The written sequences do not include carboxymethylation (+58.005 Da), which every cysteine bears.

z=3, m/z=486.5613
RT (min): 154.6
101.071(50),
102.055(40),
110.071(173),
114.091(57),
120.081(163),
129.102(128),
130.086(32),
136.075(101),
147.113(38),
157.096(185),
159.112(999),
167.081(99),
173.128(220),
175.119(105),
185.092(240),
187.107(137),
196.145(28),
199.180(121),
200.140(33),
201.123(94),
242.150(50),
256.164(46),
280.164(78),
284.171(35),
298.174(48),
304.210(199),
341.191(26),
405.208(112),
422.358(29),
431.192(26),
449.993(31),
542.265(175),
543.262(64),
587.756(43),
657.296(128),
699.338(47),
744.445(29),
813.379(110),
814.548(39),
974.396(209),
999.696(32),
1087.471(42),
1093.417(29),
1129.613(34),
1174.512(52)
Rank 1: SVPSLCGVDHTER
Estimated confidence: near certain, 99%
Modified residues: only the fixed ones | Formula: C59H96N18O23S | Monoisotopic mass: 1456.6616 Da | Matched intensity: 73% | Backbone bonds with an ion: 9 of 12 | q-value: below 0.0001 | Order not fixed by the main ion series: S1-V2, G7-V8, T11-E12
Peak annotations: 102.055: imm. E, 110.071: imm. H, 129.102: int(GV-CO), 157.096: int(GV), 159.112: a(2), 167.081: int(PS-H2O), 173.128: int(SL-CO), 175.119: y(1), 185.092: int(PS), 187.107: b(2), 201.123: int(SL), 256.164: a(3), 280.164: int(PSL-H2O), 298.174: int(PSL), 405.208: y(3), 431.192: int(LCGV), 542.265: y(4), 587.756: y(10)^2, 657.296: y(5), 813.379: y(7), 974.396: y(8), 1087.471: y(9), 1174.512: y(10)

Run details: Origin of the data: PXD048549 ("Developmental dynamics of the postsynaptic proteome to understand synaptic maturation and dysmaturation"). Species listed for the study: Callithrix jacchus and Mus musculus. Postsynaptic density purified by differential and sucrose gradient centrifugation; reduction, carboxymethylation, desalting, trypsin digestion; nano-LC C18 250 min gradient on Q Exactive HF-X, positive mode, top-10 data-dependent acquisition, label-free quantification. Sample conditions: health: normal; time: adult; extract: postsynaptic density fraction. Proteolytic enzyme: trypsin. MS instrument: Q Exactive HF-X | fragmentation: HCD.